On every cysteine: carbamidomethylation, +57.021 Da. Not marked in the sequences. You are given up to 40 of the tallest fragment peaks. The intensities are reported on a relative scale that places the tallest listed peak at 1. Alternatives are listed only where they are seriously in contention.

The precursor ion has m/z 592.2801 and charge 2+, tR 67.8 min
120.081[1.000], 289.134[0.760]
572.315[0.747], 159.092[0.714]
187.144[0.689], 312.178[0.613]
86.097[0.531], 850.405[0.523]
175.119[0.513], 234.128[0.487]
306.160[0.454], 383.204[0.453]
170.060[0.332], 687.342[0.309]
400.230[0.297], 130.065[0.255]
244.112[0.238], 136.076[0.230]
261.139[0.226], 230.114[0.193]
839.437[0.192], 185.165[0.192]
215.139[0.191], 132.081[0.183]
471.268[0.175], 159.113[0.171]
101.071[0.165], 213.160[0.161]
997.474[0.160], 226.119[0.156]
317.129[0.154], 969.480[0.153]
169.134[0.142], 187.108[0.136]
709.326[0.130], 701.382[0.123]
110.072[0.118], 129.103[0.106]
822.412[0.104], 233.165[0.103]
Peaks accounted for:
101.071 → imm Q
120.081 → imm F
136.076 → imm Y
159.092 → imm W
175.119 → y_1
226.119 → internal-PQ
306.160 → a_2
383.204 → y_3-NH3
400.230 → y_3
471.268 → y_4
572.315 → y_5
687.342 → y_6
850.405 → y_7
997.474 → y_8
Proposed sequence: WFYDTAPQR
Confidence: almost certain
Modifications: none
Formula: C56H74N14O15
Calculated mass: 1182.5458 Da
Backbone bonds with an ion: 7 of 8
Order not fixed by the main ion series: P7-Q8

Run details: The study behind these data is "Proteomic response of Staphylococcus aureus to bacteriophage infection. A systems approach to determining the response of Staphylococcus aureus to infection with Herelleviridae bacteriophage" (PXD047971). In terms of species, the sample is from Staphylococcus aureus. Recorded for this sample: strain: SA191REV (sequence type 239); material: cells; medium: LB. The digestion used trypsin. The instrument used was Q Exactive HF.